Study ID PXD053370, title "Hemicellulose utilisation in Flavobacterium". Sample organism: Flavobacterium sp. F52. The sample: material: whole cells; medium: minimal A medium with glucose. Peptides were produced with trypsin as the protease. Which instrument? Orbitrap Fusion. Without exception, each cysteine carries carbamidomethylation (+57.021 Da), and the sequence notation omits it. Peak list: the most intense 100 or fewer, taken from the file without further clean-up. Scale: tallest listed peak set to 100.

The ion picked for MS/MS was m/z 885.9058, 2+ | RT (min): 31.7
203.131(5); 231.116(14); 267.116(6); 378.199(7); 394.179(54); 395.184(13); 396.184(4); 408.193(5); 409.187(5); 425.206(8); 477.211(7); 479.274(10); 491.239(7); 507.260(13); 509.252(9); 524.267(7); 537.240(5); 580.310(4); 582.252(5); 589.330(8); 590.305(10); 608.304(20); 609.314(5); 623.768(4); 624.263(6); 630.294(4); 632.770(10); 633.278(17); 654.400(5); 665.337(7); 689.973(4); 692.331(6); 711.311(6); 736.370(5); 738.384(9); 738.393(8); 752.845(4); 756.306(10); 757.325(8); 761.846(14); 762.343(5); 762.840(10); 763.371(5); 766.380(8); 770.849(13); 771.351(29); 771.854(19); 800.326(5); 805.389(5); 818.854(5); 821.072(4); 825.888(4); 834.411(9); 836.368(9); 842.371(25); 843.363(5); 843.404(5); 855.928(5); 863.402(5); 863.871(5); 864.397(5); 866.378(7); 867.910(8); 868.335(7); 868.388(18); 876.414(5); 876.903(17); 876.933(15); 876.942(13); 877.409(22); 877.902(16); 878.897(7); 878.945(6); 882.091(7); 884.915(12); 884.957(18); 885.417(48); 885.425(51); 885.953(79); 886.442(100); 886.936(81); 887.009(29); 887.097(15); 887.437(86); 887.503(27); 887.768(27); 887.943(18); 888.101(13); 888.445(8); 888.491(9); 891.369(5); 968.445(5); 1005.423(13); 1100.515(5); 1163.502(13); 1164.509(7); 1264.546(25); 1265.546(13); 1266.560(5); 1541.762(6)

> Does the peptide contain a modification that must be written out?
Yes, it is modified: oxidation on M11.

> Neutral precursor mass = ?
1769.797 Da, i.e. (m/z − 1.00728) × 2.

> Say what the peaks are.
425.206,y(3)
524.267,y(4)
842.371,y(7)
1005.423,y(8)
1163.502,y(10)
582.252,y(10)++
1264.546,y(11)
632.770,y(11)++
770.849,y(13)++
836.368,y(14)++
231.116,b(2)
394.179,b(3)
507.260,b(4)
608.304,b(5)
665.337,b(6)
766.380,b(7)
1100.515,b(10)
623.768,y(11)-H2O++
624.263,y(11)-NH3++
761.846,y(13)-H2O++
590.305,b(5)-H2O
968.445,b(9)-H2O
580.310,a(5)
738.384,a(7)
876.903,p-H2O++
877.409,p-NH3++
378.199,internal YLT
408.193,internal MYL
395.184,b(3) isotope
396.184,b(3) 2nd isotope
762.343,y(13)-H2O++ isotope
1164.509,y(10) isotope
1265.546,y(11) isotope
1266.560,y(11) 2nd isotope

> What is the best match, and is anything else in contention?
VMYLTGTYGNM(ox)VDYK
Posterior probability: 99%

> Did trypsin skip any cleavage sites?
Missed sites: 0.

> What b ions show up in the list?
b2, b3, b4, b5, b6, b7 and b10.

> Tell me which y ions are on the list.
y3, y4, y7, y8, y10, y11, y13 and y14.